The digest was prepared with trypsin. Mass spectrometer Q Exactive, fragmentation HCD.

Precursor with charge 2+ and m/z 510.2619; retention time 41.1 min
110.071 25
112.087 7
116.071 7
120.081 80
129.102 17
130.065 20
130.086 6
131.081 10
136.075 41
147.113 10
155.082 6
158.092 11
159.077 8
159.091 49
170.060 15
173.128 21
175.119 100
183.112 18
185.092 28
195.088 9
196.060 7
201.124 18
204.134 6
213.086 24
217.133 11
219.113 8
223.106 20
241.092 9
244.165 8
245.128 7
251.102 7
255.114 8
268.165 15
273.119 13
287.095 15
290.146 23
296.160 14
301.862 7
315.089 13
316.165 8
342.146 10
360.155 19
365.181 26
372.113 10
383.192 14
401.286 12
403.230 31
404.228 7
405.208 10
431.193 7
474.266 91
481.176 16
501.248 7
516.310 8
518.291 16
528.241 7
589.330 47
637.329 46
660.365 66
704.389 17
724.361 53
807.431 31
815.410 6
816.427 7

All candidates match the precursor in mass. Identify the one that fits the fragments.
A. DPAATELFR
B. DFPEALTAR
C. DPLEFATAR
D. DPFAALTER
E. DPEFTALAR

Answer: D
Compare the matched b and y ions: 4 for A, 3 for B, 4 for C, 9 for D and 4 for E.

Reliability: 0.99
Explained peaks:
- 112.087: Imm-R-NH3
- 120.081: Imm-F
- 158.092: y1-NH3
- 175.119: y1
- 185.092: a2
- 213.086: b2
- 316.165: PFA internal
- 342.146: b3-H2O
- 360.155: b3
- 403.230: FAAL internal
- 405.208: y3
- 431.193: b4
- 518.291: y4
- 589.330: y5
- 660.365: y6
- 807.431: y7